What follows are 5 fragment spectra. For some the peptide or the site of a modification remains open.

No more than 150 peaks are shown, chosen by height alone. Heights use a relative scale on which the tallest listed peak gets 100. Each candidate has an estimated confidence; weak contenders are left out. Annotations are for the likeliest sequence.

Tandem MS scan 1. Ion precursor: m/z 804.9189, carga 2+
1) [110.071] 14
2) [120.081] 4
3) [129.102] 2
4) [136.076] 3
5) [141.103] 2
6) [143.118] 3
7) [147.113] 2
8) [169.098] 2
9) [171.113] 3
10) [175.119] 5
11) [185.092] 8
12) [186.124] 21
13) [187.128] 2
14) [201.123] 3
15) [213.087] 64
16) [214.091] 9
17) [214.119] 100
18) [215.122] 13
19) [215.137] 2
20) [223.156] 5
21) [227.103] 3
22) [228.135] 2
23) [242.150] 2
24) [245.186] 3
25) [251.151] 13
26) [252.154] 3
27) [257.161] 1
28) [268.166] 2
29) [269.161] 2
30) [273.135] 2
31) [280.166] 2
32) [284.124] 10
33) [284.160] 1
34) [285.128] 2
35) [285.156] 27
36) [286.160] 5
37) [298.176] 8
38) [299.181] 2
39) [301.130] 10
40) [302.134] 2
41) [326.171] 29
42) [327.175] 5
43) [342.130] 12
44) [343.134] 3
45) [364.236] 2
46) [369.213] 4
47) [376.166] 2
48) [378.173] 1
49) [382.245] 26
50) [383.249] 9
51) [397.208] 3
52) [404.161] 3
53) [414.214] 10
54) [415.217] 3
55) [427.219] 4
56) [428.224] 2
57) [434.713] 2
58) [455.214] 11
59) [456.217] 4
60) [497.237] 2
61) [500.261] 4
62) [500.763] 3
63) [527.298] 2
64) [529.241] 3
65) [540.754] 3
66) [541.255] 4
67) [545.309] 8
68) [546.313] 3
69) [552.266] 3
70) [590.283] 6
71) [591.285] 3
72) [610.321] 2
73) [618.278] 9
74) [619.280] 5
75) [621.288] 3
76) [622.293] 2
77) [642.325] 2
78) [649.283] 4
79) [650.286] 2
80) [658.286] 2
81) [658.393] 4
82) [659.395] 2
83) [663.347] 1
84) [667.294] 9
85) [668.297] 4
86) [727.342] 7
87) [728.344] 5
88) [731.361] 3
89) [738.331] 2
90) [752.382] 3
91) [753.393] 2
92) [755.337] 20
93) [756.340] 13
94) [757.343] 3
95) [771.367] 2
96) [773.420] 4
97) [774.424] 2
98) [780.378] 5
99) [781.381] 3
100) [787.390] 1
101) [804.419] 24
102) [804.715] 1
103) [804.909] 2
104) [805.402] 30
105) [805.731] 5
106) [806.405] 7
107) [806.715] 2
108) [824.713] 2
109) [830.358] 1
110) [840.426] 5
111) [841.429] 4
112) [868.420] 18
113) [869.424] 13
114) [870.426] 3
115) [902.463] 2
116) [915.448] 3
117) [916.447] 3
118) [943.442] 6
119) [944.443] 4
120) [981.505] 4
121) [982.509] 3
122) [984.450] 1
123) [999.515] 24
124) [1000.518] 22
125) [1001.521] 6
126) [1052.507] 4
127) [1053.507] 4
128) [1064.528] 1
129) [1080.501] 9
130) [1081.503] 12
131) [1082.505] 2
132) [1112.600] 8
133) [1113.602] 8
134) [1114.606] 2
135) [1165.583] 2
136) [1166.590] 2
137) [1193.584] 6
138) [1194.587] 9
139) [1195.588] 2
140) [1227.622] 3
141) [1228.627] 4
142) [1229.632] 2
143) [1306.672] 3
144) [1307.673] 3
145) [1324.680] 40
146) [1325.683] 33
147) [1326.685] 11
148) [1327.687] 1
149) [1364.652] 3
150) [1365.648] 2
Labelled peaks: y2 +LI 245.186 | y3 +H 382.245 | y4 +Y 545.309 | y5 +L 658.393 | y6 +D 773.420 | y7 +E 902.463 | y8 +P 999.515 | y8++ 500.261 | y9 +L 1112.600 | y10 +D 1227.622 | y11 +P 1324.680 | b2 +[Carbamyl]-GL 214.119 | b3 +A 285.156 | b5 +PD 497.237 | b6 +L 610.321 | b10 1064.528 | b12 +YH 1364.652 | y3-H2O 364.236 | y4-H2O 527.298 | y8-H2O 981.505 | y11-H2O 1306.672 | a2 186.124 | a3 257.161 | AP-CO internal 141.103 | AP internal 169.098 | PD-CO internal 185.092 | PD internal 213.087 | HL-CO internal 223.156 | PE internal 227.103 | HL internal 251.151 | YH-CO internal 273.135 | APD internal 284.124 | YH internal 301.130 | PDL internal 326.171 | PED internal 342.130 | LAPD internal 397.208 | LYH internal 414.214 | DLPE internal 455.214 | DLYH internal 529.241 | PDLPE internal 552.266 | PEDLY internal 618.278 | PDLPED internal 667.294 | PEDLYH internal 755.337 | imm. H 110.071 | imm. Y 136.076 | a2 isotope 187.128 | PD internal isotope 214.091 | b2 isotope 215.122 | HL internal isotope 252.154 | APD internal isotope 285.128 | b3 isotope 286.160 | YH internal isotope 302.134 | PDL internal isotope 327.175 | PED internal isotope 343.134 | y3 isotope 383.249 | LYH internal isotope 415.217 | DLPE internal isotope 456.217 | y8++ isotope 500.763 | y4 isotope 546.313 | PEDLY internal isotope 619.280 | y5 isotope 659.395 | PDLPED internal isotope 668.297 | PEDLYH internal isotope 756.340 | PEDLYH internal 2nd isotope 757.343 | y6 isotope 774.424 | y8-H2O isotope 982.509 | y8 isotope 1000.518 | y8 2nd isotope 1001.521 | y9 isotope 1113.602 | y9 2nd isotope 1114.606 | y10 isotope 1228.627 | y10 2nd isotope 1229.632 | y11-H2O isotope 1307.673 | y11 isotope 1325.683 | y11 2nd isotope 1326.685 | y11 3rd isotope 1327.687 | b12 isotope 1365.648
Sequence: [Carbamyl]-GLAPDLPEDLYHLI (99%)
Mods: carbamylation on the N-terminus; Measured neutral mass: 1607.823 Da

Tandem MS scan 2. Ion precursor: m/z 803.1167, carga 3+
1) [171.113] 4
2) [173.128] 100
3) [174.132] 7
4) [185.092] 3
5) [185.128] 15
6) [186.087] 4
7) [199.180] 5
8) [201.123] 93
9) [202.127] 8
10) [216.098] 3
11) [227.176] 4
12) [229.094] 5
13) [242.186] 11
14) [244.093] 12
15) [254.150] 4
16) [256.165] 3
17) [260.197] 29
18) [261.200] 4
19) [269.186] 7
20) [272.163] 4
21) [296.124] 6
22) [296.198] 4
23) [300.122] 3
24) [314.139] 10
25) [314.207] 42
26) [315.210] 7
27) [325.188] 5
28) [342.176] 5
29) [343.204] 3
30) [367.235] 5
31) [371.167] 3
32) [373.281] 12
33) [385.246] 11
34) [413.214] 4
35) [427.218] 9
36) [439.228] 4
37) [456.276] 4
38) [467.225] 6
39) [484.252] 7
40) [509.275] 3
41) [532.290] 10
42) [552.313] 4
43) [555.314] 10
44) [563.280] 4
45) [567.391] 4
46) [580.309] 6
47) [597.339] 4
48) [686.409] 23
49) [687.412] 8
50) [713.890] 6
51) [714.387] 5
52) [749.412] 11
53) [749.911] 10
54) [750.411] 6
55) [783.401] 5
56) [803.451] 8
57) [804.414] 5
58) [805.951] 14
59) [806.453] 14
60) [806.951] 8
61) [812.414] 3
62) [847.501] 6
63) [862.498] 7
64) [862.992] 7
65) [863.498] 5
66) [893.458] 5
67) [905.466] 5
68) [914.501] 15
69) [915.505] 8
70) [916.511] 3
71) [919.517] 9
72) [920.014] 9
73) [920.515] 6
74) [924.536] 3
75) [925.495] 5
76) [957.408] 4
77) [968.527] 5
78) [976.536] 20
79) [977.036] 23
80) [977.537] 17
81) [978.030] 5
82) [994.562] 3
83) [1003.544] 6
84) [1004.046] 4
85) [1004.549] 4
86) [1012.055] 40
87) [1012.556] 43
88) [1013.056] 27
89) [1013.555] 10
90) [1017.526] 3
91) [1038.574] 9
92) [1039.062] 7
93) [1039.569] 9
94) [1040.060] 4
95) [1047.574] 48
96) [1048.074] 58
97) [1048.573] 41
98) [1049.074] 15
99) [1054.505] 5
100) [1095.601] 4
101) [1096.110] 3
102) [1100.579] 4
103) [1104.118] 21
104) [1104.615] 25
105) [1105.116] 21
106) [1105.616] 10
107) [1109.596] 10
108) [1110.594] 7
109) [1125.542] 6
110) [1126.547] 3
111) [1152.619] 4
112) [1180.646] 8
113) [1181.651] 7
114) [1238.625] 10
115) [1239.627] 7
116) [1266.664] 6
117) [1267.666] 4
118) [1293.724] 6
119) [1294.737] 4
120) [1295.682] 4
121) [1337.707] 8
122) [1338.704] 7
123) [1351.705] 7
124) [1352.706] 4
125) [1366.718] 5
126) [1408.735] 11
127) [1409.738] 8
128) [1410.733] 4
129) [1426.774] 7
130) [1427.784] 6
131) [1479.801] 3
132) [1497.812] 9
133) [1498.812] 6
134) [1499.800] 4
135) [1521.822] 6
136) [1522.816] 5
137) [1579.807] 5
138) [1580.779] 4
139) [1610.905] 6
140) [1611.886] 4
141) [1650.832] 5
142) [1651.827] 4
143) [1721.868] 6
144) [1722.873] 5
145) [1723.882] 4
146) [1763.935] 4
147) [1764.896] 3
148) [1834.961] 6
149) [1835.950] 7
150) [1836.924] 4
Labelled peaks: y2 +KL 260.197 | y3 +L 373.281 | y6 +PSE 686.409 | y8 +PM 914.501 | y13 1426.774 | y13++ 713.890 | y14 +A 1497.812 | y14++ 749.412 | y15 +L 1610.905 | y15++ 805.951 | y16++ +L 862.498 | y17++ +N 919.517 | y18++ +N 976.536 | y19++ +A 1012.055 | y20++ +A 1047.574 | y21++ +L 1104.118 | b2 +SL 201.123 | b3 +L 314.207 | b4 +A 385.246 | y2-H2O 242.186 | y14-H2O 1479.801 | y19-NH3++ 1003.544 | y20-H2O++ 1038.574 | y20-NH3++ 1039.062 | y21-NH3++ 1095.601 | b3-H2O 296.198 | b4-H2O 367.235 | b6-H2O 552.313 | a2 173.128 | GL internal 171.113 | PS internal 185.092 | LA internal 185.128 | AN internal 186.087 | LL-CO internal 199.180 | LL internal 227.176 | NN internal 229.094 | LAA internal 256.165 | NNL internal 342.176 | AANN internal 371.167 | ANNL internal 413.214 | PSEL internal 427.218 | PSELK internal 555.314 | a2 isotope 174.132 | b2 isotope 202.127 | y2 isotope 261.200 | b3 isotope 315.210 | y6 isotope 687.412 | y13++ isotope 714.387 | y14++ isotope 749.911 | y14++ 2nd isotope 750.411 | y15++ isotope 806.453 | y15++ 2nd isotope 806.951 | y8 isotope 915.505 | y8 2nd isotope 916.511 | y17++ isotope 920.014 | y17++ 2nd isotope 920.515 | y18++ isotope 977.036 | y18++ 2nd isotope 977.537 | y18++ 3rd isotope 978.030 | y19-NH3++ isotope 1004.046 | y19-NH3++ 2nd isotope 1004.549 | y19++ isotope 1012.556 | y19++ 2nd isotope 1013.056 | y19++ 3rd isotope 1013.555 | y20-NH3++ isotope 1039.569 | y20++ isotope 1048.074 | y20++ 2nd isotope 1048.573 | y20++ 3rd isotope 1049.074 | y21-NH3++ isotope 1096.110 | y21++ isotope 1104.615 | y21++ 2nd isotope 1105.116 | y21++ 3rd isotope 1105.616 | y13 isotope 1427.784 | y14 isotope 1498.812
Sequence: SLLAANNLLAGLRGEPMPSELKL (99%)
Mods: none; Measured neutral mass: 2406.328 Da

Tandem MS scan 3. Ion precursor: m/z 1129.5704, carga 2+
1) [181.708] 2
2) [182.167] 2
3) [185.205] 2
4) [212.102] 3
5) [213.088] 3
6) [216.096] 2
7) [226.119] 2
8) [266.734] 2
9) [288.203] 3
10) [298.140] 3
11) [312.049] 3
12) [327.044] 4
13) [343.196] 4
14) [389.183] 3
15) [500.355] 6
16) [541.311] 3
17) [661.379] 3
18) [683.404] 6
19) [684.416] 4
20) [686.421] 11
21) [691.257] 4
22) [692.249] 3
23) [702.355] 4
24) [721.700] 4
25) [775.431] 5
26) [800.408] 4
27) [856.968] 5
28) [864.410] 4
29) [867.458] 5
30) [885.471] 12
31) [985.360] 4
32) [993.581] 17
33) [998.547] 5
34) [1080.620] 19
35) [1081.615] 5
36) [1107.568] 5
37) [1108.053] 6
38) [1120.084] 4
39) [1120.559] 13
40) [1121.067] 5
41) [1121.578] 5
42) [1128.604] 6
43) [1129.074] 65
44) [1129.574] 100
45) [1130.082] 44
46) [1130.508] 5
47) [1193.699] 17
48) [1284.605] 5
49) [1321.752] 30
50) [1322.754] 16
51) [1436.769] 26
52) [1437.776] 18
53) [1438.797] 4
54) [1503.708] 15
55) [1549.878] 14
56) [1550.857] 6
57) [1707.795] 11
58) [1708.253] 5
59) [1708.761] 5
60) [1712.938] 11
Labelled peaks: y2 +IR 288.203 | y4 +VL 500.355 | y6 +GE 686.421 | y9 +GHL 993.581 | y10 +S 1080.620 | y11 +L 1193.699 | y13 +GA 1321.752 | y13++ 661.379 | y14 +D 1436.769 | y15 +I 1549.878 | y15++ 775.431 | y16 +Y 1712.938 | y16++ 856.968 | b6-H2O 691.257 | b6-NH3 692.249 | precursor-H2O++ 1120.559 | precursor++ 1129.574 | y10 isotope 1081.615 | precursor-H2O++ isotope 1121.067 | precursor-H2O++ 2nd isotope 1121.578 | precursor++ isotope 1130.082 | y13 isotope 1322.754 | y14 isotope 1437.776
Sequence: AN[Deamidated]TEEYIDGALSGHLGEVLIR (95%)
Mods: deamidation on N2; Measured neutral mass: 2257.126 Da

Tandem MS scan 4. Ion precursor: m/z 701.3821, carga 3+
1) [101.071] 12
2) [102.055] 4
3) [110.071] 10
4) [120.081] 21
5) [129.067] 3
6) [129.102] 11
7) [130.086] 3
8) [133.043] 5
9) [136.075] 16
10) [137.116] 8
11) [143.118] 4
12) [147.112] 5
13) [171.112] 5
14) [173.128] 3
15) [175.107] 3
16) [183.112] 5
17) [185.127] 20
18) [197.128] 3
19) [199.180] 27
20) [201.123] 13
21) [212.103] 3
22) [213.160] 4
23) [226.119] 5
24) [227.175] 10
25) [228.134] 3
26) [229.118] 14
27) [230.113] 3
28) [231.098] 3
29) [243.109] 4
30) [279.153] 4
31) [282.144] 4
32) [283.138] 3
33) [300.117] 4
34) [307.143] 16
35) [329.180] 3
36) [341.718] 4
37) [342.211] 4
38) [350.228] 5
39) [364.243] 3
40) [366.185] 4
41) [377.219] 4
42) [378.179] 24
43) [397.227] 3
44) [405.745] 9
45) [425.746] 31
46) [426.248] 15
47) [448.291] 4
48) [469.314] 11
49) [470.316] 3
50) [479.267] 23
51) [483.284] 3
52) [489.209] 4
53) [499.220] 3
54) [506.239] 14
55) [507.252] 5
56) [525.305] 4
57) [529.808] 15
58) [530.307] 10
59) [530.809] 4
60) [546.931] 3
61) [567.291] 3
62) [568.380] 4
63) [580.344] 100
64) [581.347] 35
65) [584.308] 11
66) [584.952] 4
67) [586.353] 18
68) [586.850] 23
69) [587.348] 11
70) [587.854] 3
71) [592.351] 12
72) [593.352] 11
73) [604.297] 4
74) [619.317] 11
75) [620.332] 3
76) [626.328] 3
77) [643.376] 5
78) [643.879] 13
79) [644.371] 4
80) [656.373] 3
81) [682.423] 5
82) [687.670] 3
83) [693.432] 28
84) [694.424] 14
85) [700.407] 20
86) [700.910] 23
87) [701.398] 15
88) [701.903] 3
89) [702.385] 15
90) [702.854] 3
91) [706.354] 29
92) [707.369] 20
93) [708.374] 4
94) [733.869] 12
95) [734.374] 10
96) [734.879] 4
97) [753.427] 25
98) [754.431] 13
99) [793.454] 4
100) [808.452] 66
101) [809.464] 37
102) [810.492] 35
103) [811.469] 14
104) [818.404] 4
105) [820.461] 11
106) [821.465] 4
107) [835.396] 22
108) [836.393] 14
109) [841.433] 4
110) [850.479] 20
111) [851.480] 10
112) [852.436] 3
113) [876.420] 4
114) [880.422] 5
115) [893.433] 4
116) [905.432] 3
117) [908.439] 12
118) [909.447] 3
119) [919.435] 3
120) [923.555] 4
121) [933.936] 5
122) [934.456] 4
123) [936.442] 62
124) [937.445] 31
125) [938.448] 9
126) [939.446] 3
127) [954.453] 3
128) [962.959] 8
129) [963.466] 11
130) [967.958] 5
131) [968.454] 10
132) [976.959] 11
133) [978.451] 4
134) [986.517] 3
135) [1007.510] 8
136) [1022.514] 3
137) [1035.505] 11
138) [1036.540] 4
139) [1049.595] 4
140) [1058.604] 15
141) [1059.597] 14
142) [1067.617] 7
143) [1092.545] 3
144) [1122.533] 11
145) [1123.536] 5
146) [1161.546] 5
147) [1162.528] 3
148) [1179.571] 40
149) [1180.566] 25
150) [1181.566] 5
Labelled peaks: y1 +K 147.112 | y2 +C[Carbamidomethyl] 307.143 | y3 +A 378.179 | y4 +Q 506.239 | y5 +L 619.317 | y6 +S 706.354 | y7 +E 835.396 | y8 +T 936.442 | y9 +V 1035.505 | y10 +S 1122.533 | y11 +G 1179.571 | b2 +LL 227.175 | y1-H2O 129.102 | y1-NH3 130.086 | y4-NH3 489.209 | y11-H2O 1161.546 | y11-NH3 1162.528 | y18-NH3++ 986.517 | a2 199.180 | SLQ internal 329.180 | imm. Q 101.071 | imm. E 102.055 | imm. C(cam) 133.043 | y7 isotope 836.393 | y8 isotope 937.445 | y8 2nd isotope 938.448 | y8 3rd isotope 939.446 | y10 isotope 1123.536 | y11 isotope 1180.566 | y11 2nd isotope 1181.566
Sequence: LLLKVN[Deamidated]QIGSVTESLQAC[Carbamidomethyl]K (35%); LLLKVN[Deamidated]QIGSVTESIQAC[Carbamidomethyl]K (35%); LLLKVNQ[Deamidated]IGSVTESLQAC[Carbamidomethyl]K (20%)
Measured neutral mass: 2101.124 Da

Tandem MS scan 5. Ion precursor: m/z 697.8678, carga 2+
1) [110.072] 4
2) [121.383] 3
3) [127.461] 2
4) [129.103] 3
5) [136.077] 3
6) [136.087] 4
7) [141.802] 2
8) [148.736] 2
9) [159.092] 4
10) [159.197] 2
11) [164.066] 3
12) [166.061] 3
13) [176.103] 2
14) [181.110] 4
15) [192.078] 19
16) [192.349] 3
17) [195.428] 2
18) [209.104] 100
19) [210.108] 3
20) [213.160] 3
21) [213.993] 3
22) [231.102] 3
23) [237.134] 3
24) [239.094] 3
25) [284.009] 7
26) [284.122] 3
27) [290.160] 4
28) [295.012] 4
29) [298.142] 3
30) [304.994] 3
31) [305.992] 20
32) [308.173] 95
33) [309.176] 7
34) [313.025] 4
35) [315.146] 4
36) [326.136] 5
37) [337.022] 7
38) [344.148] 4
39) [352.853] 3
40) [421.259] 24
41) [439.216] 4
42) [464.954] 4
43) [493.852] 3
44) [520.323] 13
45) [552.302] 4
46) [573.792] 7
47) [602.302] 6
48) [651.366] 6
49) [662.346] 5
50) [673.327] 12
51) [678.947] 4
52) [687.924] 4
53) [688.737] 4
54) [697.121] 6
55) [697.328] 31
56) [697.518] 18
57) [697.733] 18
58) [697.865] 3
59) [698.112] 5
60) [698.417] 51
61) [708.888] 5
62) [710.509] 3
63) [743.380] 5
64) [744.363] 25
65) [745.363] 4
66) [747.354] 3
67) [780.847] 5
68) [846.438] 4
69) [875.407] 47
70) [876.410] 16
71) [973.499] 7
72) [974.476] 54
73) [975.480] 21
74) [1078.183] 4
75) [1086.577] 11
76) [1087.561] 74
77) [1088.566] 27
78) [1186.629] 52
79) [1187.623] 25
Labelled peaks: y6 673.327 | y7 +A 744.363 | y8 +M 875.407 | y9 +V 974.476 | y10 +I 1087.561 | y11 +V 1186.629 | y12++ +H 662.346 | b2 +AH 209.104 | b3 +V 308.173 | b4 +I 421.259 | b5 +V 520.323 | b6 +M 651.366 | b3-H2O 290.160 | a2 181.110 | precursor++ 697.865 | VI internal 213.160 | HV internal 237.134 | imm. H 110.072 | b2 isotope 210.108 | b3 isotope 309.176 | y7 isotope 745.363 | y8 isotope 876.410 | y9 isotope 975.480 | y10 isotope 1088.566 | y11 isotope 1187.623
Sequence: AHVIVMAATNRPN[Deamidated] (99%)
Mods: deamidation on N13; Measured neutral mass: 1393.721 Da

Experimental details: Sample: Homo sapiens. The spectra were recorded with HCD fragmentation.